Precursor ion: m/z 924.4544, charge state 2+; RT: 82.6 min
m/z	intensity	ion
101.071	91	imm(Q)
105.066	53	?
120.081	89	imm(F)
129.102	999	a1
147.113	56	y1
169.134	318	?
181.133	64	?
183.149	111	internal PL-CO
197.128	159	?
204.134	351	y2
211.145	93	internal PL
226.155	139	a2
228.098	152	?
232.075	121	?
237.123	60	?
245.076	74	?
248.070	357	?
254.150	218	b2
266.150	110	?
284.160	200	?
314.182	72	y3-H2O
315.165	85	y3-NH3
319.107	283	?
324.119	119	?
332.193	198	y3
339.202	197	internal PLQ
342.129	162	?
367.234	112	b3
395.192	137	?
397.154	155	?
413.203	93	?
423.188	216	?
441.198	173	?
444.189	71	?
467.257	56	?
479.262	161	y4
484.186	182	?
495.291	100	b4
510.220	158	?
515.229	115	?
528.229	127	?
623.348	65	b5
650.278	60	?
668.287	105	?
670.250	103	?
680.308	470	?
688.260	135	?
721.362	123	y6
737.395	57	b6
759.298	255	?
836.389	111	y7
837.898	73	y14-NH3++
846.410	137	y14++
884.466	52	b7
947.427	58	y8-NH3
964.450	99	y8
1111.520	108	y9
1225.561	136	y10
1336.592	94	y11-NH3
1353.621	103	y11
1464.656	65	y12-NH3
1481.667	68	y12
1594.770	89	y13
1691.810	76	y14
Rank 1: (+57.02)-VPLQQNFQDNQFQGK [85%]; none of these [15%]
Elemental formula: C81H122N24O26 | Calculated monoisotopic mass: 1846.8962 Da | Error: -1.1 ppm | Share of listed intensity explained: 49% | Backbone bonds with an ion: 13 of 14 | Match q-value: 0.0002 | Protein's organism: Homo sapiens | Order not shown by the fragments: N10-Q11

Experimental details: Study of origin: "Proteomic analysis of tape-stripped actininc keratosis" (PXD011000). The sample under study is from Homo sapiens. Experimental condition: material: skin stratum corneum (tape strip); clinical group: actinic keratosis lesion. enzyme=trypsin. These are HCD spectra acquired on Q Exactive.